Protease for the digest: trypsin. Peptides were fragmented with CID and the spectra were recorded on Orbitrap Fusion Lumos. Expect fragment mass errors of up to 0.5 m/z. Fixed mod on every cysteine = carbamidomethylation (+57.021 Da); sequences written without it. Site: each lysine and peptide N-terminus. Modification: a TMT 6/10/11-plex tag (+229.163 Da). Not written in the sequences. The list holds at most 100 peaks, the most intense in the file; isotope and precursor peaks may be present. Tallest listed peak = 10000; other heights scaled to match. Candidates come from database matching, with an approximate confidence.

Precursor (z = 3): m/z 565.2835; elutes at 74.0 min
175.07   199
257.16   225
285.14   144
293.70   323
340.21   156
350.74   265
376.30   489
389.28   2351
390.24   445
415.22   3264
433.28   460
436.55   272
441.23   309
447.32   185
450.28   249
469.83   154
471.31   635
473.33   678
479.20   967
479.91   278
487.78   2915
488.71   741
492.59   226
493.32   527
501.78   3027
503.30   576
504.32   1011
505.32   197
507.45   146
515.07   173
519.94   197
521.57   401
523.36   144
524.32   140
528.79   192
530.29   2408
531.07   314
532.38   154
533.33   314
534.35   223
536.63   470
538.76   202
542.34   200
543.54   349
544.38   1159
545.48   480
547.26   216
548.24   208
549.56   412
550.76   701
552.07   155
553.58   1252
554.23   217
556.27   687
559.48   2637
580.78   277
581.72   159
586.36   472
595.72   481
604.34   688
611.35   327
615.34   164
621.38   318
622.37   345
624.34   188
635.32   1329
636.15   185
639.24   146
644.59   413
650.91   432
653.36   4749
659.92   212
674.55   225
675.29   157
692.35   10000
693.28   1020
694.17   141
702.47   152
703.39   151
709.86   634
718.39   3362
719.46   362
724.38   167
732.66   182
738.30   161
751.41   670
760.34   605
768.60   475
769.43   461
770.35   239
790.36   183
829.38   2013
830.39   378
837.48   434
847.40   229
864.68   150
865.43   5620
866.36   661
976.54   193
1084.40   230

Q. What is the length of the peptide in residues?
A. The peptide has 12 residues.

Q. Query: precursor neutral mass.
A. Take the m/z, subtract 1.00728, multiply what remains by 3, and you get 1692.829 Da.

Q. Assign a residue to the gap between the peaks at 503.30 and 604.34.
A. The separation is 101.04, consistent with threonine (T) at residue mass 101.05.

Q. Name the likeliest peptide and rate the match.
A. {"CLTNFHGMDLTR": "high, 99%"}

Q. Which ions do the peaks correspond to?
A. 692.35 y_6, 865.43 b_5, 718.39 b_4, 415.22 y_7++, 501.78 b_6++, 559.48 precursor-H2O+++, 530.29 b_7++, 389.28 y_3, 829.38 y_7, 635.32 y_5, 693.28 y_6 isotope, 504.32 y_4, 604.34 b_3, 866.36 b_5 isotope, 709.86 b_10++, 760.34 b_11++, 503.30 b_2, 586.36 b_3-H2O, 830.39 y_7 isotope, 719.46 b_4 isotope, 847.40 b_5-H2O, 505.32 y_4 isotope, 636.15 y_5 isotope